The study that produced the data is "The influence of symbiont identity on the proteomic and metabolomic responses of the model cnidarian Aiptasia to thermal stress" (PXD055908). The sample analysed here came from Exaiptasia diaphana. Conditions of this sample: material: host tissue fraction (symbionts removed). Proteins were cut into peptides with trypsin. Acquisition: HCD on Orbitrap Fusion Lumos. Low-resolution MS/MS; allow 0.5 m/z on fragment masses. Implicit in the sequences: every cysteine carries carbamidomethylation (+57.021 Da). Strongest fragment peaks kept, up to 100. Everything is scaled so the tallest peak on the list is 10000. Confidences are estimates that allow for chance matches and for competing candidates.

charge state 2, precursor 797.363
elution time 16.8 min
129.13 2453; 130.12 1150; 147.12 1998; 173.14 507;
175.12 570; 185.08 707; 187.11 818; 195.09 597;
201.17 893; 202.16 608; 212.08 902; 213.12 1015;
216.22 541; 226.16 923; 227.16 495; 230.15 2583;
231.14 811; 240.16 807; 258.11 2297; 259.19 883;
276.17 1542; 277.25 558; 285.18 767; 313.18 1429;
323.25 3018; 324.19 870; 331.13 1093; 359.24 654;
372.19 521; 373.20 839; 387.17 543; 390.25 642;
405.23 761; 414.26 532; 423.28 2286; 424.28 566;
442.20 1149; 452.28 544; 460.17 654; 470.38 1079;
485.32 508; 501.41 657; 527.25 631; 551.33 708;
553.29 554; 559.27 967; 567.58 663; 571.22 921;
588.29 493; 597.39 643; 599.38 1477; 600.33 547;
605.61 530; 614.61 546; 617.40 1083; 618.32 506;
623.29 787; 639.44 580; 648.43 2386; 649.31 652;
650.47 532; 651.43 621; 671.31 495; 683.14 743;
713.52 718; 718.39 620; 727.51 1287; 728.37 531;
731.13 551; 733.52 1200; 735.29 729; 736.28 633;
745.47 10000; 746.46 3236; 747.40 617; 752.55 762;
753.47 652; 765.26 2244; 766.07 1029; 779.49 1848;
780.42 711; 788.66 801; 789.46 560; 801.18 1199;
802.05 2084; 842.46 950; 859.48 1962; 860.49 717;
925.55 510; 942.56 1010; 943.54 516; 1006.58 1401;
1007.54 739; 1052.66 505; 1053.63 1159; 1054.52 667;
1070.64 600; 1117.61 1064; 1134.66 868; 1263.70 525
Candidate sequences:
1) DNTEQM[Oxidation]NPPKFEK (confidence 0.99)
Modifications: oxidation on M6
Calculated mass: 1592.7141 Da
Cleavages seen: 11 of 12
Measured neutral mass: 1592.711 Da
Fragment matches: y6 = 745.47; y6 isotope = 746.46; b2 = 230.15; y1-H2O = 129.13; y5 = 648.43; y2-H2O = 258.11; y3 = 423.28; y1 = 147.12; y7 = 859.48; y2 = 276.17; b3-H2O = 313.18; y8 = 1006.58; y6-H2O = 727.51; b4-H2O = 442.20; b3 = 331.13; y9-NH3 = 1117.61; b2-NH3 = 213.12; y7-NH3 = 842.46; b5-NH3 = 571.22; b2-H2O = 212.08; y9 = 1134.66; y6 2+ = 373.20; precursor-H2O 2+ = 788.66; y3-H2O = 405.23; y8 isotope = 1007.54; b6 = 735.29; y7 isotope = 860.49; y4 = 551.33; b4 = 460.17; y5 isotope = 649.31; y3 isotope = 424.28; y10 = 1263.70; b5 = 588.29